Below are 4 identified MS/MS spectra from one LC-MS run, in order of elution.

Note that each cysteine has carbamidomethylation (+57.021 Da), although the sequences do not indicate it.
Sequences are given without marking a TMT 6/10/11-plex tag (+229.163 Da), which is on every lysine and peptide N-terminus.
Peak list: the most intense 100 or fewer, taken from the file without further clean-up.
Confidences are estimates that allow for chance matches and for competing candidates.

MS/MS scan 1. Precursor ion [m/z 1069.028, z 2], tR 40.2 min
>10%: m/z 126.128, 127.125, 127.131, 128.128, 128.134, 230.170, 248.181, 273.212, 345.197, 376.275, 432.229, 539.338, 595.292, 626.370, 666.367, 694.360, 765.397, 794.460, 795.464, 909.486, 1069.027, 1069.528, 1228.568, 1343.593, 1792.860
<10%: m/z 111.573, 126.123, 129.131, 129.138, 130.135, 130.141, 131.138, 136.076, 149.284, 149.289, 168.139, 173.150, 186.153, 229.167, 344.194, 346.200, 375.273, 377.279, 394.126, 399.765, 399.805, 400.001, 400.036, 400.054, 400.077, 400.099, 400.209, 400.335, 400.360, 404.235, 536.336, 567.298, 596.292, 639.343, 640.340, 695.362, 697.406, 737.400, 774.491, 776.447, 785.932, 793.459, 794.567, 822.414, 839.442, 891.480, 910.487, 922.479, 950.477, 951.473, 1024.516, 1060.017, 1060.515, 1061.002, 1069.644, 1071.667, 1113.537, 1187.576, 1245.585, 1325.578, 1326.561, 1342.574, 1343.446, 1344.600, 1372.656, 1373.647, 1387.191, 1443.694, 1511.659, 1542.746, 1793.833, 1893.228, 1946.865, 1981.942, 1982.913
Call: N[Deamidated]SYVAGQYDDPASYK, probability 0.99
Cleavages seen: 14 of 14; Source protein: Glucose-6-phosphate 1-dehydrogenase (G6pdx, P05370); Residues: 105-119; Precursor neutral mass: 2136.041 Da
Peak labels:
126.123  reporter
126.128  reporter
127.125  reporter
127.131  reporter
128.128  reporter
128.134  reporter
129.131  reporter
129.138  reporter
130.135  reporter
130.141  reporter
131.138  reporter
136.076  Imm-Y
230.170  intact tag
345.197  b(1)
346.200  b(1) M+1
376.275  y(1)
377.279  y(1) M+1
394.126  YDD internal
404.235  a(2)
432.229  b(2)
539.338  y(2)
567.298  a(3)
595.292  b(3)
596.292  b(3) M+1
626.370  y(3)
666.367  a(4)
694.360  b(4)
695.362  b(4) M+1
697.406  y(4)
737.400  a(5)
765.397  b(5)
776.447  y(5)-H2O
794.460  y(5)
795.464  y(5) M+1
822.414  b(6)
891.480  y(6)-H2O
909.486  y(6)
910.487  y(6) M+1
922.479  a(7)
950.477  b(7)
951.473  b(7) M+1
1024.516  y(7)
1060.017  precursor-H2O^2+
1060.515  precursor-H2O^2+ M+1
1069.027  precursor^2+
1069.528  precursor^2+ M+1
1113.537  b(8)
1187.576  y(8)
1228.568  b(9)
1325.578  b(10)-H2O
1326.561  b(10)-NH3
1343.593  b(10)
1344.600  b(10) M+1
1372.656  y(10)
1443.694  y(11)
1792.860  y(14)

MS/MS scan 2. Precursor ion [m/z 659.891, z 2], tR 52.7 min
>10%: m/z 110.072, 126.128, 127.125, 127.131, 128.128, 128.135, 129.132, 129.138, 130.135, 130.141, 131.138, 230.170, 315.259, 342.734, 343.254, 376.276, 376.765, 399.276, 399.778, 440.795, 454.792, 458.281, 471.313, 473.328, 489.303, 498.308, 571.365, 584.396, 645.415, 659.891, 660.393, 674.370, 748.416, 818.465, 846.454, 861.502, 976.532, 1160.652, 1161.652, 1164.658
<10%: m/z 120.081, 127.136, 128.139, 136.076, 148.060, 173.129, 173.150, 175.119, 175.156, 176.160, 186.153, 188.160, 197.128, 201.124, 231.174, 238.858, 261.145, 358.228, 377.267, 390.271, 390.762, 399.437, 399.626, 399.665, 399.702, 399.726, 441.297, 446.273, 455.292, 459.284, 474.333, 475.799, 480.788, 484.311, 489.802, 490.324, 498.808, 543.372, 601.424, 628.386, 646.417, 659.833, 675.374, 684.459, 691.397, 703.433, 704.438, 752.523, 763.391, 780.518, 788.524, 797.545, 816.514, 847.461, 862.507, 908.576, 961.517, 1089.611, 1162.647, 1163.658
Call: LDLGW[Dioxidation]PK, probability 0.90
Cleavages seen: 6 of 6; Source protein: NHL repeat-containing protein 3 (Nhlrc3, A6JV97); Residues: 87-93; Precursor neutral mass: 1317.767 Da
Peak labels:
126.128  reporter
127.125  reporter
127.131  reporter
127.136  reporter
128.128  reporter
128.135  reporter
128.139  reporter
129.132  reporter
129.138  reporter
130.135  reporter
130.141  reporter
131.138  reporter
230.170  intact tag
231.174  intact tag M+1
315.259  a(1)
343.254  b(1)
376.276  y(1)
458.281  b(2)
459.284  b(2) M+1
473.328  y(2)
474.333  y(2) M+1
543.372  a(3)
571.365  b(3)
628.386  b(4)
659.891  precursor^2+
660.393  precursor^2+ M+1
674.370  y(3)-NH3
675.374  y(3)-NH3 M+1
691.397  y(3)
748.416  y(4)
818.465  a(5)
846.454  b(5)
847.461  b(5) M+1
861.502  y(5)
862.507  y(5) M+1
976.532  y(6)

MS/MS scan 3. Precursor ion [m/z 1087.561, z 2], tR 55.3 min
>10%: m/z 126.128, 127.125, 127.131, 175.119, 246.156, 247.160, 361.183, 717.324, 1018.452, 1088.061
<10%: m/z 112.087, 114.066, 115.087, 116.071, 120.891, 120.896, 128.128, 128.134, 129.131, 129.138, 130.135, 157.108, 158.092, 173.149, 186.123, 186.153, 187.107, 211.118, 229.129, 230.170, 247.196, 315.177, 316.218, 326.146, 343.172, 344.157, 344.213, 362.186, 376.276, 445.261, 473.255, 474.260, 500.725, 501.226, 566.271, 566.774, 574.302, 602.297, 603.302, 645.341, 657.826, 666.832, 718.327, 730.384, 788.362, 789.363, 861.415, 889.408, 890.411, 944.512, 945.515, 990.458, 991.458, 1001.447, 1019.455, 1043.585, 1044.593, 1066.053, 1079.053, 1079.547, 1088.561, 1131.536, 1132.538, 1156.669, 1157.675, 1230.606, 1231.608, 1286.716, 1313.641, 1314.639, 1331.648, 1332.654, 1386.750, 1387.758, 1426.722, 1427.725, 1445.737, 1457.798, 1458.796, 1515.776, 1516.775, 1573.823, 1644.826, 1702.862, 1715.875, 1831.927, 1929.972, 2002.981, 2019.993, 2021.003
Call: NEEDATELVTLAQAVN[Deamidated]AR, probability 0.99
Cleavages seen: 15 of 17; Source protein: Ubiquitin-like modifier-activating enzyme 1 (Uba1, Q5U300); Residues: 351-368; Precursor neutral mass: 2173.107 Da
Peak labels:
112.087  Imm-R-NH3
126.128  reporter
127.125  reporter
127.131  reporter
128.128  reporter
128.134  reporter
129.131  reporter
129.138  reporter
130.135  reporter
157.108  y(1)-H2O
158.092  y(1)-NH3
175.119  y(1)
229.129  y(2)-NH3
230.170  intact tag
246.156  y(2)
247.160  y(2) M+1
316.218  a(1)
343.172  y(3)-H2O
344.157  y(3)-NH3
344.213  b(1)
361.183  y(3)
362.186  y(3) M+1
445.261  a(2)
473.255  b(2)
474.260  b(2) M+1
574.302  a(3)
602.297  b(3)
603.302  b(3) M+1
717.324  b(4)
718.327  b(4) M+1
730.384  y(7)
788.362  b(5)
789.363  b(5) M+1
861.415  a(6)
889.408  b(6)
890.411  b(6) M+1
944.512  y(9)
945.515  y(9) M+1
990.458  a(7)
991.458  a(7) M+1
1018.452  b(7)
1019.455  b(7) M+1
1043.585  y(10)
1044.593  y(10) M+1
1079.053  precursor-NH3^2+
1079.547  precursor-NH3^2+ M+1
1131.536  b(8)
1132.538  b(8) M+1
1156.669  y(11)
1230.606  b(9)
1231.608  b(9) M+1
1313.641  b(10)-H2O
1314.639  b(10)-H2O M+1
1331.648  b(10)
1332.654  b(10) M+1
1386.750  y(13)
1387.758  y(13) M+1
1426.722  b(11)-H2O
1457.798  y(14)
1515.776  b(12)
1516.775  b(12) M+1

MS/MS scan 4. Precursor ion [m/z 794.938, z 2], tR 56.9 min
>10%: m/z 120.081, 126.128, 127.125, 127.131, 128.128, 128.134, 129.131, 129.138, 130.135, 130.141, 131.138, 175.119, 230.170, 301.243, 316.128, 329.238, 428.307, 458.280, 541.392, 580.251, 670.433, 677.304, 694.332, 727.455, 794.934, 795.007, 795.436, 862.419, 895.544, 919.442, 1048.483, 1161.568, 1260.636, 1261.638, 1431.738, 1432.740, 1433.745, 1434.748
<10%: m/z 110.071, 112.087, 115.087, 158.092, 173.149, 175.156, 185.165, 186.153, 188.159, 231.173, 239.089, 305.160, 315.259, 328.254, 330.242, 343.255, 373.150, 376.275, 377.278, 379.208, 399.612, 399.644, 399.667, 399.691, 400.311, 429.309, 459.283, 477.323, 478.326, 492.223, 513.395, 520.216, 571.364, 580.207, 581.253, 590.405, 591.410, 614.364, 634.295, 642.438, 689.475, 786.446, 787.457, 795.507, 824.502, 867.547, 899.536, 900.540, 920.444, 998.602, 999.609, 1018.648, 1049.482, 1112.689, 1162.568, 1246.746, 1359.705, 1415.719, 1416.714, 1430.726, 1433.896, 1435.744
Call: VVLEGPAPW[Dioxidation]GFR, probability 0.90
Cleavages seen: 9 of 11; Source protein: PDZ and LIM domain protein 7 (Pdlim7, Q9Z1Z9); Residues: 6-17; Precursor neutral mass: 1587.861 Da
Peak labels:
112.087  Imm-R-NH3
120.081  Imm-F
126.128  reporter
127.125  reporter
127.131  reporter
128.128  reporter
128.134  reporter
129.131  reporter
129.138  reporter
130.135  reporter
130.141  reporter
131.138  reporter
158.092  y(1)-NH3
175.119  y(1)
230.170  intact tag
231.173  intact tag M+1
301.243  a(1)
305.160  y(2)-NH3
316.128  PW[Dioxidation] internal
329.238  b(1)
330.242  b(1) M+1
373.150  PW[Dioxidation]G internal
379.208  y(3)
400.311  a(2)
428.307  b(2)
429.309  b(2) M+1
513.395  a(3)
520.216  PW[Dioxidation]GF internal
541.392  b(3)
580.251  y(4)-NH3
581.253  y(4)-NH3 M+1
642.438  a(4)
670.433  b(4)
677.304  y(5)-NH3
694.332  y(5)
727.455  b(5)
794.934  precursor^2+
795.436  precursor^2+ M+1
824.502  b(6)
862.419  y(7)
867.547  a(7)
895.544  b(7)
919.442  y(8)
920.444  y(8) M+1
1048.483  y(9)
1049.482  y(9) M+1
1161.568  y(10)
1162.568  y(10) M+1
1260.636  y(11)
1261.638  y(11) M+1

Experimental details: The sample under study is from Rattus norvegicus. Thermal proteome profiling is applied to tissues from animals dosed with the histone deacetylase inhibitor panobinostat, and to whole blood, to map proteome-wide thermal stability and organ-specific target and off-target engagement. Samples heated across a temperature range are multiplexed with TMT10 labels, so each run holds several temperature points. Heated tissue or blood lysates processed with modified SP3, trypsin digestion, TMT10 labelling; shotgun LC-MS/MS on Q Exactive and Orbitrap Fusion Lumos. The digesting enzyme was trypsin. Spectra were acquired by HCD fragmentation.